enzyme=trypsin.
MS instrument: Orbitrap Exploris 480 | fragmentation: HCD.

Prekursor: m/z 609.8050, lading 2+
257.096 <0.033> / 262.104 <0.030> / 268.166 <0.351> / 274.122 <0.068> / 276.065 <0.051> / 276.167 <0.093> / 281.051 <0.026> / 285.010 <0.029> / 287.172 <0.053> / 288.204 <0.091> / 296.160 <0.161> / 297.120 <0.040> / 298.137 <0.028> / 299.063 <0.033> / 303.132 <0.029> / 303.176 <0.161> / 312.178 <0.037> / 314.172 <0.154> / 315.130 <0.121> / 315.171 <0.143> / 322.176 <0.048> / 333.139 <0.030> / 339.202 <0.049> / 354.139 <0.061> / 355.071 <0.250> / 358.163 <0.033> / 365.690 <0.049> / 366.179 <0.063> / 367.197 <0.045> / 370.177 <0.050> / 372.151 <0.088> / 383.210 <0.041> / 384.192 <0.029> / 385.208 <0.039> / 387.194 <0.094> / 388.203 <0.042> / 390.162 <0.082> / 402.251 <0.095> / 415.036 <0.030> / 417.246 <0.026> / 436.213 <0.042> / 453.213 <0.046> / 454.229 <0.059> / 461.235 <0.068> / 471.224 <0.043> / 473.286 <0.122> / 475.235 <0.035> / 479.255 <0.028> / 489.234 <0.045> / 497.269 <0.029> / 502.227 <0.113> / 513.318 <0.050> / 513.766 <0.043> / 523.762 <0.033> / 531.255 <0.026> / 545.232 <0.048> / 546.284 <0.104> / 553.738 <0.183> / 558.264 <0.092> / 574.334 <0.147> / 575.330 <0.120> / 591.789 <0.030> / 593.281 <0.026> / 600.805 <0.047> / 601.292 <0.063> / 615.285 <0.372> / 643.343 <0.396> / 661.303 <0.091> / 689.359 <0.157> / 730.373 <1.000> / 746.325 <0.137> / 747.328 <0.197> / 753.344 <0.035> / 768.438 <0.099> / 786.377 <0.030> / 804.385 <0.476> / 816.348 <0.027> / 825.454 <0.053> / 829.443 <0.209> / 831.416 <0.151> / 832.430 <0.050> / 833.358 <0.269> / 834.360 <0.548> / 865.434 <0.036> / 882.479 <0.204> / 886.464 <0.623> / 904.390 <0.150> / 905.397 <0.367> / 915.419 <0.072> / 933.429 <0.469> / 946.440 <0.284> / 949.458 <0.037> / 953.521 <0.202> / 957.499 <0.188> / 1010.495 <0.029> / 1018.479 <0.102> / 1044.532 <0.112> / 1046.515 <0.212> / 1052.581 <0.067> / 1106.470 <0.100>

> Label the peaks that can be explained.
262.10 [b(3)] | 288.20 [y(2)] | 303.13 [internal SSAG] | 315.13 [b(4)-18] | 333.14 [b(4)] | 365.69 [y(6)^2+] | 372.15 [b(5)-18] | 390.16 [b(5)] | 417.25 [y(3)] | 461.24 [a(6)] | 471.22 [b(6)-18] | 479.26 [y(9)^2+] | 489.23 [b(6)] | 513.77 [y(10)-18^2+] | 546.28 [y(4)] | 601.29 [precursor-17^2+] | 643.34 [y(5)] | 730.37 [y(6)] | 829.44 [y(7)] | 886.46 [y(8)] | 957.50 [y(9)] | 1044.53 [y(10)]

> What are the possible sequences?
1. SSSAGVSPEEIR: high
Looks chimeric with: EALASMGGNPDR, 2+, precursor 609.28. Ions: 314.17 [b(3)] | 385.21 [b(4)] | 558.26 [y(5)] | 615.29 [y(6)] | 746.33 [y(7)] | 833.36 [y(8)] | 904.39 [y(9)]